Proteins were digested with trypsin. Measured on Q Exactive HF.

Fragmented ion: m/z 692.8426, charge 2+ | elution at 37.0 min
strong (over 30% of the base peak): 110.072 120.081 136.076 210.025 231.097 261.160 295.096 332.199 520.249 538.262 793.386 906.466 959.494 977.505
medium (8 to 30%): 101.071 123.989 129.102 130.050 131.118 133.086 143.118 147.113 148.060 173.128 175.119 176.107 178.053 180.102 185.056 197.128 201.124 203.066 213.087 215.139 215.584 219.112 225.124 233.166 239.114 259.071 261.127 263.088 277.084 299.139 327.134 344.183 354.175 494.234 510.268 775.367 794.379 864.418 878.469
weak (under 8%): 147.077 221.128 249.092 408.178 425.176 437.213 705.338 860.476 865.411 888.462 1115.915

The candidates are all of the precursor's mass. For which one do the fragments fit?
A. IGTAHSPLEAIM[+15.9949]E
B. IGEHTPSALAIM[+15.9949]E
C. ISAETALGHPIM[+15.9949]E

Candidate B. Matched fragment ions of the b and y series: 5 for A, 8 for B and 5 for C.

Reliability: very strong
What each peak is:
295.096  y(2)
231.097  y(2)-64
977.505  b(10)
538.262  b(5)
906.466  b(9)
793.386  b(8)
959.494  b(10)-18
110.072  H immonium
520.249  b(5)-18
148.060  y(1)
775.367  b(8)-18
344.183  y(3)-64
510.268  a(5)
277.084  y(2)-18
143.118  a(2)
130.050  y(1)-18
878.469  a(9)
888.462  b(9)-18
408.178  y(3)
437.213  b(4)
425.176  GEHT internal